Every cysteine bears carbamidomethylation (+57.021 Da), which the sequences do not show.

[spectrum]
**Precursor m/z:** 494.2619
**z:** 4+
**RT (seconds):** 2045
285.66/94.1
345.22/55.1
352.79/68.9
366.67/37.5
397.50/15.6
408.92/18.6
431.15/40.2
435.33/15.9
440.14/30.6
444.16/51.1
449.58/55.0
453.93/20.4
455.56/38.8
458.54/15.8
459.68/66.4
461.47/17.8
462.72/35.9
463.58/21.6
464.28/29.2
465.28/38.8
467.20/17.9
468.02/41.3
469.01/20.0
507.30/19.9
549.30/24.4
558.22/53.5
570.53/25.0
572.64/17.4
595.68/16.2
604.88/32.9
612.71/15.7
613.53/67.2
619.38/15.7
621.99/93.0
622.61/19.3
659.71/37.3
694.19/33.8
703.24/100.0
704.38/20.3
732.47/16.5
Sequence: CKICGLQTKVESPQGLR (0.99)
Formula: C82H144N26O26S2; Monoisotopic mass: 1973.0187 Da; Explained intensity: 31%; Bonds covered: 7 of 16; Protein match: Vitelline membrane outer layer protein 1 (VMO1, P41366); Location: 153-169; Organism: Gallus gallus; Measured neutral mass: 1973.018 Da
Assigned peaks: {"703.24": "b(12)²⁺", "621.99": "y(11)²⁺", "345.22": "y(3)", "558.22": "y(10)²⁺", "659.71": "b(11)²⁺", "440.14": "b(11)³⁺", "570.53": "y(5)", "507.30": "y(9)²⁺", "732.47": "b(6)", "619.38": "b(5)"}

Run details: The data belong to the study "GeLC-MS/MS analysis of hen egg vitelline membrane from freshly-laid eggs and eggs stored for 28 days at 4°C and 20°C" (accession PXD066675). Material from Gallus gallus was analysed. The sample: strain: Lohmann Tradition laying hens; material: egg vitelline membrane; time: 28 days storage; treatment: storage at 4 °C. Digested with trypsin. Analysis was carried out on LTQ Orbitrap Velos. Fragment tolerance: 0.5 m/z.